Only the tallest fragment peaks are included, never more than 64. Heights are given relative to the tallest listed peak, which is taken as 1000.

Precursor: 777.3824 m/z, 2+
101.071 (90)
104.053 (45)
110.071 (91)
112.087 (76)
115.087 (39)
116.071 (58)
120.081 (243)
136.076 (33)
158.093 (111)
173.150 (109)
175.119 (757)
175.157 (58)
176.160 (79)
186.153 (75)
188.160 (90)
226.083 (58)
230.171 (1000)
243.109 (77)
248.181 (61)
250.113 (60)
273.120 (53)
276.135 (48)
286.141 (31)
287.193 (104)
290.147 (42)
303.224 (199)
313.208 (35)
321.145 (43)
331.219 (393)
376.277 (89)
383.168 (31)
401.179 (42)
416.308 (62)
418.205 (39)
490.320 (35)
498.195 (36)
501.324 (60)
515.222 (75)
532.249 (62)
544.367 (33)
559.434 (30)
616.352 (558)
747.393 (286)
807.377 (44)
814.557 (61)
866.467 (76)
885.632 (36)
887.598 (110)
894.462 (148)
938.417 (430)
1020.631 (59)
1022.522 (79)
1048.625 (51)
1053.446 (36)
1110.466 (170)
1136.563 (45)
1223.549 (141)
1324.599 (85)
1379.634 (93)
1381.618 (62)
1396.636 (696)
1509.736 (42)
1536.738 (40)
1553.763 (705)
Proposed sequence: [+229.1629]-TIGDMFQNQDR [almost certain, 99%]
Modifications: a TMT 6/10/11-plex tag on the N-terminus | Mass error: -0.3 ppm | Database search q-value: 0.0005 | Protein's organism: Homo sapiens | Stretches of unproven order: none
Fragment assignments:
101.071  imm(Q)
104.053  imm(M)
112.087  imm(R-NH3)
120.081  imm(F)
158.093  y1-NH3
175.119  y1
230.171  tag ion
243.109  QN internal
273.120  y2-NH3
276.135  FQ internal
286.141  IGD internal
290.147  y2
303.224  a1
331.219  b1
401.179  y3-NH3
416.308  a2
418.205  y3
501.324  b3
515.222  y4-NH3
532.249  y4
616.352  b4
747.393  b5
807.377  y6
866.467  a6
894.462  b6
938.417  y7
1022.522  b7
1053.446  y8
1110.466  y9
1136.563  b8
1223.549  y10
1553.763  precursor

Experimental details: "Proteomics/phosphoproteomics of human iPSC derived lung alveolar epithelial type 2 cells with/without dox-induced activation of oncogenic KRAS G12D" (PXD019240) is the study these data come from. Source organism: Homo sapiens. The sample: strain: iPSC line with NKX2-1 GFP and SFTPC tdTomato reporters; material: iPSC-derived alveolar epithelial type 2 cells; genotype: doxycycline-inducible KRAS G12D in AAVS1; extract: whole proteome; tmt mix: doxycycline vs vehicle. Digestion was done with trypsin. Analysis was carried out on Q Exactive HF-X. Peaks come from MaxQuant's processed lists, in which most multiply charged fragments are given as 1+.